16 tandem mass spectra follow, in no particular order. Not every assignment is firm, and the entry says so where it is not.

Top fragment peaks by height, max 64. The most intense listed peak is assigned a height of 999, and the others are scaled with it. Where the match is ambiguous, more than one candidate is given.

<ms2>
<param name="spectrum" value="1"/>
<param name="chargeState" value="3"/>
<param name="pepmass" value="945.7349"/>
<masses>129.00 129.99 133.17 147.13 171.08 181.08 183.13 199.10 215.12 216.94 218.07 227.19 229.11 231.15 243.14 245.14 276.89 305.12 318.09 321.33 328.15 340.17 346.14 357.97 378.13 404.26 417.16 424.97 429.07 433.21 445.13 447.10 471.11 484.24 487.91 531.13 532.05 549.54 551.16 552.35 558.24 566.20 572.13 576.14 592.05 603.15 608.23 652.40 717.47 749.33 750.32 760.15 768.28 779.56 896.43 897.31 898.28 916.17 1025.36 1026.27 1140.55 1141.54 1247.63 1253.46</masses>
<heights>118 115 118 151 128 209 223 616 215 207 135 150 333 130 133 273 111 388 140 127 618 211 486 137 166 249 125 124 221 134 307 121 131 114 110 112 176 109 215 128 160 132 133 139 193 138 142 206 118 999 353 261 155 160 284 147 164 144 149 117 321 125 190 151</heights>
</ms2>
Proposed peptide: ESETFSDS[Phospho]S[Phospho]PIEIIDEFPTFVSAK
Assignment confidence: 0.60
Next best: ESETFS[Phospho]DSS[Phospho]PIEIIDEFPTFVSAK 0.25; ESETFS[Phospho]DS[Phospho]SPIEIIDEFPTFVSAK 0.10
Too few site-determining ions to place the modification firmly.
Peak labels (best match): y1 (147.13), y3 (305.12), y4 (404.26), y5 (551.16), y6 (652.40), y7 (749.33), y8 (896.43), y9 (1025.36), y10 (1140.55), y11 (1253.46), b2 (216.94), b3 (346.14), b4 (447.10), y1-18 (129.00), b2-18 (199.10), b3-18 (328.15), b4-18 (429.07), b5-18 (576.14), a3 (318.09), a7 (768.28), y7+i (750.32), y8+i (897.31), y9+i (1026.27), y10+i (1141.54)

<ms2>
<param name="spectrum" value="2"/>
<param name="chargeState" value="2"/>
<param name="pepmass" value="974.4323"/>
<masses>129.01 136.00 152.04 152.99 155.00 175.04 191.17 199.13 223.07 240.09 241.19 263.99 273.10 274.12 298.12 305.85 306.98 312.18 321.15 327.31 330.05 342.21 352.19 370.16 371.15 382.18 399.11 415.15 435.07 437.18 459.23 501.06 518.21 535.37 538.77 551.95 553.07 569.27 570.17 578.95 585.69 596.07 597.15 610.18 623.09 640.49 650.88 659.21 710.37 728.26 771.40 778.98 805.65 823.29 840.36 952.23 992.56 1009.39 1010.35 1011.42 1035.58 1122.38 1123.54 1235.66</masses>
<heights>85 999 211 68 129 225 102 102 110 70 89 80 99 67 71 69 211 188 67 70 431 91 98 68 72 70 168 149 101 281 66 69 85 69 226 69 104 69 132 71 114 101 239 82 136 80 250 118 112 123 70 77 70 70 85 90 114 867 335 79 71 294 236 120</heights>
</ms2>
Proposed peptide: S[Phospho]LSESELIGELSADFDR
Assignment confidence: 0.50
Next best: SLS[Phospho]ESELIGELSADFDR 0.25; SLSES[Phospho]ELIGELSADFDR 0.20
Too few site-determining ions to place the modification firmly.
Peak labels (best match): y1 (175.04), y3 (437.18), y4 (551.95), y5 (623.09), y6 (710.37), y7 (823.29), y8 (952.23), y9 (1009.39), y10 (1122.38), y11 (1235.66), y2-17 (273.10), b4-98 (399.11), b7-98 (728.26), y9+i (1010.35), y10+i (1123.54)

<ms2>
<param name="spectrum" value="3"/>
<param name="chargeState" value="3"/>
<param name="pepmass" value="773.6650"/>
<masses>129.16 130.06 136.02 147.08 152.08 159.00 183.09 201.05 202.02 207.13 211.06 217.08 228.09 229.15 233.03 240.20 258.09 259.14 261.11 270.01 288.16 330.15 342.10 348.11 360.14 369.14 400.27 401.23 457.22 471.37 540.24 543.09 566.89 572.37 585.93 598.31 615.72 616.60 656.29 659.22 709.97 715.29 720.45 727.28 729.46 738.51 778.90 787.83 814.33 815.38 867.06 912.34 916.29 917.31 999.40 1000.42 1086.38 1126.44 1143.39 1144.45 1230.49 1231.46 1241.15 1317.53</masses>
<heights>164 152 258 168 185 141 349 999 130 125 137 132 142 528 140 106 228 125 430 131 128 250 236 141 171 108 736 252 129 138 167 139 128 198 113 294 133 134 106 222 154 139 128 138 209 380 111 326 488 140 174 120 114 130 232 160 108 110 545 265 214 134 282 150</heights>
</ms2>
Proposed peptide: EVMESAVGTSSGSGQSEES[Phospho]PRK
Assignment confidence: 0.99
Peak labels: y1 (147.08), y2^2 (152.08), y3 (400.27), y7 (912.34), y18^2 (916.29), b2 (229.15), b3 (360.14), y1-18 (129.16), y5-98 (598.31), y6-98 (727.28), y7-98 (814.33), y9-98 (999.40), y11-98^2 (572.37), y12-98 (1230.49), y13-98 (1317.53), y14-98^2 (709.97), y15-98^2 (738.51), y18-98^2 (867.06), b2-18 (211.06), b3-18 (342.10), a2 (201.05), y3+i (401.23), y7-98+i (815.38), y9-98+i (1000.42), y12-98+i (1231.46)

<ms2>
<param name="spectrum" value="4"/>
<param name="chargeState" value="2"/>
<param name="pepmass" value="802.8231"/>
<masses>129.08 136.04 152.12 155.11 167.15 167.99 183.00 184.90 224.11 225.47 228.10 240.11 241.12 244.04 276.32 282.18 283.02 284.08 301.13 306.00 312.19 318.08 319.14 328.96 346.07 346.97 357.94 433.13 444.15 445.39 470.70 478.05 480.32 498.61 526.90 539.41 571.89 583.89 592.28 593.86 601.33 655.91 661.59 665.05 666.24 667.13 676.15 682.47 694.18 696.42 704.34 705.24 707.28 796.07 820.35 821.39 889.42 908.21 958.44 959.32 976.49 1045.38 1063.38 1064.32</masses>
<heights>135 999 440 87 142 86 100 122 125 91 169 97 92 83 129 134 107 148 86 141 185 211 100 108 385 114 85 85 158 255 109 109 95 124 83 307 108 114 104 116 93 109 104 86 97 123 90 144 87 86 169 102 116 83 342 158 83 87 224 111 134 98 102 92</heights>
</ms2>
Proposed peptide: S[Phospho]LYSSS[Phospho]PGGAYVTR
Assignment confidence: 0.95
Peak labels: y2 (276.32), y6 (666.24), y8 (820.35), b3 (444.15), y5-17 (592.28), y9-98 (889.42), y10-98 (976.49), y11-98 (1063.38), b2-98 (183.00), b3-98 (346.07), b4-98 (433.13), imm(Y) (136.04), y8+i (821.39)

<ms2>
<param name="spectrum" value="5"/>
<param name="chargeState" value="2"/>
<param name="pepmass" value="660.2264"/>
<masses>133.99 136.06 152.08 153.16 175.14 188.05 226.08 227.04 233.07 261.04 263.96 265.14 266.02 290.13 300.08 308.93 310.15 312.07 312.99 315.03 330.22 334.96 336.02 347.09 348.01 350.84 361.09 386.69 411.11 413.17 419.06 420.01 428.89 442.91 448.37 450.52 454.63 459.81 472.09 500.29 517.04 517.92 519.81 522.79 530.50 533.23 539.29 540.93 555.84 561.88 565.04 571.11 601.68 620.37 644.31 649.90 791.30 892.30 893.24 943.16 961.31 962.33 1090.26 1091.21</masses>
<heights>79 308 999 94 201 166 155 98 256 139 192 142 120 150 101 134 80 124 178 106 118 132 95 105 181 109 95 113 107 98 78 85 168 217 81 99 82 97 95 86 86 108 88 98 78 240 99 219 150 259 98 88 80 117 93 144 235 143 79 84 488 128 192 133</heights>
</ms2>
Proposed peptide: MES[Phospho]TEENEDR
Assignment confidence: 0.85
Next best: MEST[Phospho]EENEDR 0.15
Too few site-determining ions to place the modification firmly.
Peak labels (best match): y1 (175.14), y2 (290.13), y3 (419.06), y4 (533.23), y6 (791.30), y7 (892.30), y8^2 (530.50), b2 (261.04), y8-98 (961.31), a2 (233.07), y7+i (893.24), y8-98+i (962.33)

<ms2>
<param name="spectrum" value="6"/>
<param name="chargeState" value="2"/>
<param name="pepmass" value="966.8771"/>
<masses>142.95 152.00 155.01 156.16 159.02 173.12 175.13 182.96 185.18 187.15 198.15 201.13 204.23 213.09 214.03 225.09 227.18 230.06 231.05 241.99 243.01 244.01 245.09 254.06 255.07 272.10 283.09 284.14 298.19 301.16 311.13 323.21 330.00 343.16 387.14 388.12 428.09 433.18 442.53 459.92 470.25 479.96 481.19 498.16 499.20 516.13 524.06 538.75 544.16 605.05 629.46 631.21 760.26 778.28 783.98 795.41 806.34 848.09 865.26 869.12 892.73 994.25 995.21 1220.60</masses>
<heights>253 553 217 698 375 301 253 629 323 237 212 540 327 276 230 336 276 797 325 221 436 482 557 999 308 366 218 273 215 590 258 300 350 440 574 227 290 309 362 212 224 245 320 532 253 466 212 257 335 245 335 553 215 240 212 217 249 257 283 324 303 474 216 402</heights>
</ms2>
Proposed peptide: ISAAAS[Phospho]DSGVESFDEGSSH
Assignment confidence: 0.65
Next best: ISAAASDS[Phospho]GVESFDEGSSH 0.30
Too few site-determining ions to place the modification firmly.
Peak labels (best match): y1 (156.16), y2 (243.01), y3 (330.00), y4 (387.14), y5 (516.13), y6 (631.21), y7 (778.28), y8 (865.26), y9 (994.25), b2 (201.13), b3 (272.10), b4 (343.16), b3-18 (254.06), a2 (173.12), a3 (244.01), y9^2 or y5-18 (498.16), y7-18 or y14^2 (760.26), y9+i (995.21)

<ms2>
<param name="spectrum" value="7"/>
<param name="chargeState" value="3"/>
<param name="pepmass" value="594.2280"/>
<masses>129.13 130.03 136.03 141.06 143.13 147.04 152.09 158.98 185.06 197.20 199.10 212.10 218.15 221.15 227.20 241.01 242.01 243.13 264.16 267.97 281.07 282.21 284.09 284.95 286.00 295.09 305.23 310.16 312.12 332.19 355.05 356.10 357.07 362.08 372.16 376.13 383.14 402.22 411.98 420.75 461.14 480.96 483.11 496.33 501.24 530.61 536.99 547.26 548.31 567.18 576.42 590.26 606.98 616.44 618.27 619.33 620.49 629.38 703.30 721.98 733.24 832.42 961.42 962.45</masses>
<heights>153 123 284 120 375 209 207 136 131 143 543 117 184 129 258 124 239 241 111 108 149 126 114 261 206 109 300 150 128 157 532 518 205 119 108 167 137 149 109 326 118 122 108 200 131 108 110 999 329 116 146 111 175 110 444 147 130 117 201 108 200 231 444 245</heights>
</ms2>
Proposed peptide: not identified

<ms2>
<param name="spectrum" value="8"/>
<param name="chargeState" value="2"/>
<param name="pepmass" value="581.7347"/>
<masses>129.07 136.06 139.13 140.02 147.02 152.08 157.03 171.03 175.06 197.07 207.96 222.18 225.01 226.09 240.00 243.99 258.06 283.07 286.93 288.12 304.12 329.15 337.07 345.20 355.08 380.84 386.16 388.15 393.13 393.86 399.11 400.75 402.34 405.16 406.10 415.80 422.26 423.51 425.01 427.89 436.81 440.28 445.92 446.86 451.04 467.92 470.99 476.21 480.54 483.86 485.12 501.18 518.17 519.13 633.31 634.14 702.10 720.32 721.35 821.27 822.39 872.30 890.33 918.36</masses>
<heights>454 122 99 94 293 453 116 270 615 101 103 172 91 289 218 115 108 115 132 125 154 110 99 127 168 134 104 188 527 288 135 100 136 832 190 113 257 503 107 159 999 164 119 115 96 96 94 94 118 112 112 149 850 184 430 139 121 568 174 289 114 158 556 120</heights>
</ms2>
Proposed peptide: SSS[Phospho]TSDITER
Assignment confidence: 0.50
Next best: SS[Phospho]STSDITER 0.25; S[Phospho]SSTSDITER 0.20
Too few site-determining ions to place the modification firmly.
Peak labels (best match): y2 (304.12), y3 (405.16), y4 (518.17), y5 (633.31), y6 (720.32), y7 (821.27), y3-17 (388.15), b3-98 (243.99), b4-98 (345.20), b4-18 (425.01), a2 (147.02), b2-18 or y1-18 (157.03), y1 or b2 (175.06), y8-98 or b9-98 (890.33), y3+i (406.10), y4+i (519.13), y5+i (634.14), y6+i (721.35), y7+i (822.39)

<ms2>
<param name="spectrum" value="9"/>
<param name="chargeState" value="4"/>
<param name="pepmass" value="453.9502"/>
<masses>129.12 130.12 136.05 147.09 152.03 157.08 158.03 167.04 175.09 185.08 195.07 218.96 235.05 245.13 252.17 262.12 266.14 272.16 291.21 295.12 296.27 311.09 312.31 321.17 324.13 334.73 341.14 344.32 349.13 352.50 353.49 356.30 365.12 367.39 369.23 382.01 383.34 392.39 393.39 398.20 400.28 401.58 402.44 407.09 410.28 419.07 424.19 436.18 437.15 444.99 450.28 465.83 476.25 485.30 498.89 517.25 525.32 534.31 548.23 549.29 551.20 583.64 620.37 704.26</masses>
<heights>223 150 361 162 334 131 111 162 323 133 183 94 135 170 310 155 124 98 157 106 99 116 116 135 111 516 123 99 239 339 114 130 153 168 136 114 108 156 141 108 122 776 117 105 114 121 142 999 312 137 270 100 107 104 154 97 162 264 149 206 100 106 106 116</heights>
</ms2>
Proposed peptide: NHS[Phospho]GS[Phospho]RTPPVALSSSR
Assignment confidence: 0.60
Next best: NHS[Phospho]GSRT[Phospho]PPVALSSSR 0.20; NHSGS[Phospho]RT[Phospho]PPVALSSSR 0.15
Too few site-determining ions to place the modification firmly.
Peak labels (best match): y1 (175.09), y2 (262.12), y3 (349.13), y4 (436.18), y5 (549.29), b2 (252.17), b3 (419.07), y1-18 (157.08), y2-17 (245.13), b2-17 (235.05), b7-98^2 (401.58), b8-98^2 (450.28), y6 or y12-98^2 (620.37), y4+i (437.15)

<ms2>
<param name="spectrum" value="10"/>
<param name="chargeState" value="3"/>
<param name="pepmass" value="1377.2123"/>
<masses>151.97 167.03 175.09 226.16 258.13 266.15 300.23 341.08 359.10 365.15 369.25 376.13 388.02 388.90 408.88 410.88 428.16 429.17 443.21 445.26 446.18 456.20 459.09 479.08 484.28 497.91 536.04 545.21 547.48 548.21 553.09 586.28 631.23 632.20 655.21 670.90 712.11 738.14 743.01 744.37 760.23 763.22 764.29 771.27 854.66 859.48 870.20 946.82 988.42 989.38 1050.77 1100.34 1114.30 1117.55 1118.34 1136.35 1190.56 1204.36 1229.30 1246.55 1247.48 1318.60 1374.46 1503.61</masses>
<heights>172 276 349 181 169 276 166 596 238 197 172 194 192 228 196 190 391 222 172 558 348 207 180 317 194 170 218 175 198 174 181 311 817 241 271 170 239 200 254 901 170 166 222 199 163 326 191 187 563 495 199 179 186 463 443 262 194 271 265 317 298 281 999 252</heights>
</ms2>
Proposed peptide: not identified

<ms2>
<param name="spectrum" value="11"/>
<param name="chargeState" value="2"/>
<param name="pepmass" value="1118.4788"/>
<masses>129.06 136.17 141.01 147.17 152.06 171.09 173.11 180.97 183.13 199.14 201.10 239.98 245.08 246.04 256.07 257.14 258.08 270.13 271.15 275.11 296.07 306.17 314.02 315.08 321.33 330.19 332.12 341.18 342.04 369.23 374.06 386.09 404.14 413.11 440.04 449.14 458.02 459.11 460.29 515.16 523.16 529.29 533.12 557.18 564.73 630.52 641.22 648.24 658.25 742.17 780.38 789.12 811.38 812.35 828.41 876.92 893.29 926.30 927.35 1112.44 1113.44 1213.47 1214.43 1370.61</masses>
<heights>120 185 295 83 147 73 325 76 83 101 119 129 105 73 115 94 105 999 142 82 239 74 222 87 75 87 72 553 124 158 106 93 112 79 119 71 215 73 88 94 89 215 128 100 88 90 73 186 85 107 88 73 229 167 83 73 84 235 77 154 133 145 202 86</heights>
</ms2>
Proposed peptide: SLS[Phospho]VPTDSGVTSVDYDEEQK
Assignment confidence: 0.70
Next best: SLSVPT[Phospho]DSGVTSVDYDEEQK 0.15; SLSVPTDS[Phospho]GVTSVDYDEEQK 0.05; S[Phospho]LSVPTDSGVTSVDYDEEQK 0.05
Too few site-determining ions to place the modification firmly.
Peak labels (best match): y1 (147.17), y2 (275.11), y3 (404.14), y4 (533.12), y5 (648.24), y6 (811.38), y7 (926.30), y9 (1112.44), y10 (1213.47), b2 (201.10), b7 (780.38), y1-18 (129.06), y2-17 (258.08), y3-18 (386.09), y4-18 (515.16), b2-18 (183.13), b3-98 (270.13), b4-98 (369.23), b4-18 (449.14), a2 (173.11), imm(Y) (136.17), y7+i (927.35)

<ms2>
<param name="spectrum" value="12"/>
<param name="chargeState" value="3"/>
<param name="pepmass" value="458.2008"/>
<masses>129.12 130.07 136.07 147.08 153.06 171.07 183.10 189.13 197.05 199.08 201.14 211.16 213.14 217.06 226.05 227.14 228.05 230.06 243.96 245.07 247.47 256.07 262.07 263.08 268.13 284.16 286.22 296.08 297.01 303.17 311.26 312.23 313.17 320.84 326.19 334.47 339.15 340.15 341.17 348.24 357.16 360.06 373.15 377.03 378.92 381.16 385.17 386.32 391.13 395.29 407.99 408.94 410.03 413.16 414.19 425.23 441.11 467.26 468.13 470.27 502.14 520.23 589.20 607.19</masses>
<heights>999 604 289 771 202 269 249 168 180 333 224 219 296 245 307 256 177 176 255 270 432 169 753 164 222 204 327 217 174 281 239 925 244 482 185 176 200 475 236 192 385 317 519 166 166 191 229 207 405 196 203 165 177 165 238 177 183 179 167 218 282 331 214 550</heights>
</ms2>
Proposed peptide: KVELS[Phospho]ESEEDK
Assignment confidence: 0.98
Peak labels: y1 (147.08), y2 (262.07), y3 (391.13), y4 (520.23), y5 (607.19), b3 (357.16), b4 (470.27), y2-17 (245.07), y4-18 (502.14), b3-18 (339.15), b3-17 (340.15)

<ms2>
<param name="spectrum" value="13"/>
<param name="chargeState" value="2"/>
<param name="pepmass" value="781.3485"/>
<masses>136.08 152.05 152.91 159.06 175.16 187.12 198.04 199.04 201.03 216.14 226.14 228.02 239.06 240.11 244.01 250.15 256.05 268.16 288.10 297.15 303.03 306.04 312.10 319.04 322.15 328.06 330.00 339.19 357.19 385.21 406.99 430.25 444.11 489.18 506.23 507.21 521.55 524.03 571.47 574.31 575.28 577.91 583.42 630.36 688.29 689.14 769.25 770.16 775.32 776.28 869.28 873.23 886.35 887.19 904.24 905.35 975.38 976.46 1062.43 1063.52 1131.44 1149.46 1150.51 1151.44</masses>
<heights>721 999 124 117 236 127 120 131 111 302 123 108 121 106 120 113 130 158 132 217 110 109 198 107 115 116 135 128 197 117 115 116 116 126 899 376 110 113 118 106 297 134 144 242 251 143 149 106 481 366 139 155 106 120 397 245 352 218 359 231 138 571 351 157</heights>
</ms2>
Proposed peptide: VSQSSAESLS[Phospho]PSFR
Assignment confidence: 0.99
Peak labels: y1 (175.16), y2 (322.15), y4 (506.23), y7 (873.23), b2 (187.12), b5 (489.18), y5-98 (575.28), y6-17 (769.25), y7-98 (775.32), y8-98 (904.24), y9-98 (975.38), y10-98 (1062.43), y11-98 (1149.46), b3-18 (297.15), b4-17 (385.21), a2 (159.06), y6-98 or y12^2 (688.29), y4+i (507.21), y8-98+i (905.35), y9-98+i (976.46), y10-98+i (1063.52), y11-98+i (1150.51)

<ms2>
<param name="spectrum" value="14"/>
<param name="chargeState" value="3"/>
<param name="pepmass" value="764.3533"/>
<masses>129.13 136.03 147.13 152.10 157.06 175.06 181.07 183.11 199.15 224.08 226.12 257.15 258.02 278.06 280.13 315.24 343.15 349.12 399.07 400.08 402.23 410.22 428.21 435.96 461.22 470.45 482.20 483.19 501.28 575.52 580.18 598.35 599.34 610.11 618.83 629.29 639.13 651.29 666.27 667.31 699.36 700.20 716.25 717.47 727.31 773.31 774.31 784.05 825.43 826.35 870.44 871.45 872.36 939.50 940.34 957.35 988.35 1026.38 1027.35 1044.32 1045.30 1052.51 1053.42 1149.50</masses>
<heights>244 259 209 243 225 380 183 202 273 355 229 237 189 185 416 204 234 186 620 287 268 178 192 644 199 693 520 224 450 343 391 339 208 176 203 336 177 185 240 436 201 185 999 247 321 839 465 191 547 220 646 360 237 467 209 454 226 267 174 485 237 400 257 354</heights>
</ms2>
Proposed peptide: GAQADHFTESPLS[Phospho]PGSQVQVR
Assignment confidence: 0.98
Peak labels: y1 (175.06), y3 (402.23), y4 (501.28), y5 (629.29), y5^2 (315.24), y6 (716.25), y7 (773.31), y8 (870.44), b6 (580.18), b7 (727.31), b9 (957.35), b10 (1044.32), y1-18 (157.06), y9-98 (939.50), b10-18 (1026.38), b2 or b3^2 (129.13), b3 or y2-17 (257.15), y10^2 or y11-98^2 (575.52), y12-98^2 or b12-18^2 (618.83), y7+i (774.31), y8+i (871.45), b10-18+i (1027.35), b10+i (1045.30)

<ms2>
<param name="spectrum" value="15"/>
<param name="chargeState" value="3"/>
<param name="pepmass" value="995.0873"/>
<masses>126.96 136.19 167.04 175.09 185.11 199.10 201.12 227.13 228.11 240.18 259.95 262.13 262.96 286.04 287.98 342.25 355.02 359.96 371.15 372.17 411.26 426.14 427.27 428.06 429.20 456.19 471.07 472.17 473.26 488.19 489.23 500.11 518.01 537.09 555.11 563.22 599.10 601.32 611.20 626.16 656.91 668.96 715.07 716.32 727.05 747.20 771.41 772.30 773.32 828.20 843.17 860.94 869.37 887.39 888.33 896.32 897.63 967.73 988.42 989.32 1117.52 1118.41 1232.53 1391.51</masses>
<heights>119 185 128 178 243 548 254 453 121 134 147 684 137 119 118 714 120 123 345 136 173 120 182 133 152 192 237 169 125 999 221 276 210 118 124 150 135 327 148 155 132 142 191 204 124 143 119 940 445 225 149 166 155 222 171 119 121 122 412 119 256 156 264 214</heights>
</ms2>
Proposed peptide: LLDLSDS[Phospho]TSVAS[Phospho]FPSADETDGNLPESR
Assignment confidence: 0.15
Next best: LLDLSDSTS[Phospho]VAS[Phospho]FPSADETDGNLPESR 0.15; LLDLS[Phospho]DSTSVAS[Phospho]FPSADETDGNLPESR 0.10; LLDLSDSTSVAS[Phospho]FPS[Phospho]ADETDGNLPESR 0.10
Too few site-determining ions to place the modification firmly.
Peak labels (best match): y1 (175.09), y2 (262.13), y4 (488.19), y5 (601.32), y7 (772.30), y8 (887.39), y9 (988.42), y10 (1117.52), y11 (1232.53), b2 (227.13), b3 (342.25), y8-18 (869.37), a2 (199.10), a4 (427.27), y4+i (489.23), y7+i (773.32), y9+i (989.32), y10+i (1118.41)

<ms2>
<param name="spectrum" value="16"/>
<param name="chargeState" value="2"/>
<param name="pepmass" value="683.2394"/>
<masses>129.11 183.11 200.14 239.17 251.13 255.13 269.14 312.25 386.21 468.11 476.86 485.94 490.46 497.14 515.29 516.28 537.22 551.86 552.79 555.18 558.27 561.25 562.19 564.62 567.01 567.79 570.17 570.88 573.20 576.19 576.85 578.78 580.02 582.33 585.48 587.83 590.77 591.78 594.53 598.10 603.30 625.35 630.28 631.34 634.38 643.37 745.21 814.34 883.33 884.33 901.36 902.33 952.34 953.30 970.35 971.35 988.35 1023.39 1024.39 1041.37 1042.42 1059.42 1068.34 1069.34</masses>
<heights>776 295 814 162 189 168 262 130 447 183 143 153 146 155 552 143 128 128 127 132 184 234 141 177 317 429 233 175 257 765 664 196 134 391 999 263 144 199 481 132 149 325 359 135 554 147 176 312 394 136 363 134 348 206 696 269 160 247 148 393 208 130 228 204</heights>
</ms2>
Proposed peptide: KAS[Phospho]SS[Phospho]DDEGGPR
Assignment confidence: 0.75
Next best: KAS[Phospho]S[Phospho]SDDEGGPR 0.15; KASS[Phospho]S[Phospho]DDEGGPR 0.05
Too few site-determining ions to place the modification firmly.
Peak labels (best match): y4 (386.21), y5 (515.29), y6 (630.28), y7 (745.21), b2 (200.14), y2-17 (255.13), y3-17 (312.25), y8-98 (814.34), y9-98 (901.36), y10-98 (1068.34), b2-17 (183.11), b3-98 (269.14), b5-18 (603.30), precursor-98^2 (634.38), y5+i (516.28), y6+i (631.34), y9-98+i (902.33)

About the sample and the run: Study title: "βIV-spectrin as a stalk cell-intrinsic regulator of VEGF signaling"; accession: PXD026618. Taxonomy: Mus musculus. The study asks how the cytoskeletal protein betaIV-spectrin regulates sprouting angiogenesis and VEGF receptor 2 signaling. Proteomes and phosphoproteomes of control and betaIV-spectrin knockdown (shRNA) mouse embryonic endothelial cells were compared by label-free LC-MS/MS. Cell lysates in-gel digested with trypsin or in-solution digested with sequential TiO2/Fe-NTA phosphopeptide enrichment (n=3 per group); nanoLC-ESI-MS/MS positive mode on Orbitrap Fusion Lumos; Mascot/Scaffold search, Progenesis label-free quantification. Acquired on Orbitrap Fusion Lumos. Fragments were measured at unit resolution, so match them within 0.5 m/z.